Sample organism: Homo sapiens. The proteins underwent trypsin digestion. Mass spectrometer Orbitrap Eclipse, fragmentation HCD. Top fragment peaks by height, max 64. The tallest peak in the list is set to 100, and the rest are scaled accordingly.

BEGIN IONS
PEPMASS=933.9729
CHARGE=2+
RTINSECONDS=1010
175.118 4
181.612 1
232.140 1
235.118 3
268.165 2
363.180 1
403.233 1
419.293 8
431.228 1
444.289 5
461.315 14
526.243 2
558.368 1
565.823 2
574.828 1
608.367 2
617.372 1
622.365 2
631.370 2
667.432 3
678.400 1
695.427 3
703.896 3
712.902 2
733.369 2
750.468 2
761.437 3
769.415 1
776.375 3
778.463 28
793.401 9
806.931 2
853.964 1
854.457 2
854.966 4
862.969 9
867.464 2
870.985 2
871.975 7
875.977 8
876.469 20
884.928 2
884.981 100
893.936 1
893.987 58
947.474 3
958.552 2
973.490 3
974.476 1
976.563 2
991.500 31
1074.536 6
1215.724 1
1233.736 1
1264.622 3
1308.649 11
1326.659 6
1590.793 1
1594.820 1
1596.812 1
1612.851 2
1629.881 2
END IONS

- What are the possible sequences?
  [TMTpro]-RPHT[Phospho]PTPGIYMGR
Match confidence: near certain
Other contenders: none

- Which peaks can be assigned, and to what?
  175.12 is y1, 232.14 is y2, 363.18 is y3, 526.24 is y4, 793.40 is y7, 991.50 is y9, 461.32 is b1, 558.37 is b2, 695.43 is b3, 973.49 is b5, 1074.54 is b6, 776.38 is y7-NH3, 974.48 is y9-NH3, 1308.65 is y12-H3PO4, 678.40 is b3-NH3, 778.46 is b4-H3PO4, 976.56 is b6-H3PO4, 565.82 is b8-H3PO4(2+), 622.37 is b9-H3PO4(2+), 703.90 is b10-H3PO4(2+), 769.42 is b11-H3PO4(2+), 667.43 is a3, 884.98 is precursor-H3PO4(2+), 235.12 is int PH, 268.17 is int PGI, 431.23 is int PGIY

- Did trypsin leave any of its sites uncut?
  None.

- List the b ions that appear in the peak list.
  b1, b2, b3, b5 and b6.